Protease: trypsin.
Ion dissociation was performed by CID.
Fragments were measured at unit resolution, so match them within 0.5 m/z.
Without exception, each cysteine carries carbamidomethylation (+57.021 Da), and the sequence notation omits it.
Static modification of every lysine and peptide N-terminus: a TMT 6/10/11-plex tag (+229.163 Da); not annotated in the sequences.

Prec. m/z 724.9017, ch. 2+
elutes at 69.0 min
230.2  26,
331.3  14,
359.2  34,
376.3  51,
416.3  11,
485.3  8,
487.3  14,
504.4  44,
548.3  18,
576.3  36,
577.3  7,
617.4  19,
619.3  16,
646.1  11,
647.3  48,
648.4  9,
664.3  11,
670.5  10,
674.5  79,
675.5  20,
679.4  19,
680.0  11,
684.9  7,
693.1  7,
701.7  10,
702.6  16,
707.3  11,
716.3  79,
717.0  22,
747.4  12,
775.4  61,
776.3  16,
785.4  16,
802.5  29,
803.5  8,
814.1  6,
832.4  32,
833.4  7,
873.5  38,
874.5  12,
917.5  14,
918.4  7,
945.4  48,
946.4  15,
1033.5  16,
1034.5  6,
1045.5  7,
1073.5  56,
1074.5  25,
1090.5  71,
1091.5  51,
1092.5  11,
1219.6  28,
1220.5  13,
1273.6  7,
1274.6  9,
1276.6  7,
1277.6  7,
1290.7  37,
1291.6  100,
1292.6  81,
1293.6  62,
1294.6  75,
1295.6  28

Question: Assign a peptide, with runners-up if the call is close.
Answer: EGCAQGLQK - 99%

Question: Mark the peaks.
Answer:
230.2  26 ?,
331.3  14 a1,
359.2  34 b1,
376.3  51 y1,
416.3  11 b2,
485.3  8 ?,
487.3  14 y2-NH3,
504.4  44 y2,
548.3  18 a3,
576.3  36 b3,
577.3  7 b3 iso1,
617.4  19 y3,
619.3  16 a4,
646.1  11 ?,
647.3  48 b4,
648.4  9 b4 iso1,
664.3  11 ?,
670.5  10 ?,
674.5  79 y4,
675.5  20 y4 iso1,
679.4  19 ?,
680.0  11 ?,
684.9  7 ?,
693.1  7 ?,
701.7  10 ?,
702.6  16 ?,
707.3  11 ?,
716.3  79 parent-H2O 2+,
717.0  22 ?,
747.4  12 a5,
775.4  61 b5,
776.3  16 b5 iso1,
785.4  16 y5-NH3,
802.5  29 y5,
803.5  8 y5 iso1,
814.1  6 ?,
832.4  32 b6,
833.4  7 b6 iso1,
873.5  38 y6,
874.5  12 y6 iso1,
917.5  14 a7,
918.4  7 ?,
945.4  48 b7,
946.4  15 b7 iso1,
1033.5  16 y7,
1034.5  6 y7 iso1,
1045.5  7 a8,
1073.5  56 b8,
1074.5  25 b8 iso1,
1090.5  71 y8,
1091.5  51 y8 iso1,
1092.5  11 ?,
1219.6  28 ?,
1220.5  13 ?,
1273.6  7 ?,
1274.6  9 ?,
1276.6  7 ?,
1277.6  7 ?,
1290.7  37 ?,
1291.6  100 ?,
1292.6  81 ?,
1293.6  62 ?,
1294.6  75 ?,
1295.6  28 ?

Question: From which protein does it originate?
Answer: Leukocyte antigen CD37 (CD37, P11049), residues 228 to 236.

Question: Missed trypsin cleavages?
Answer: No missed cleavages.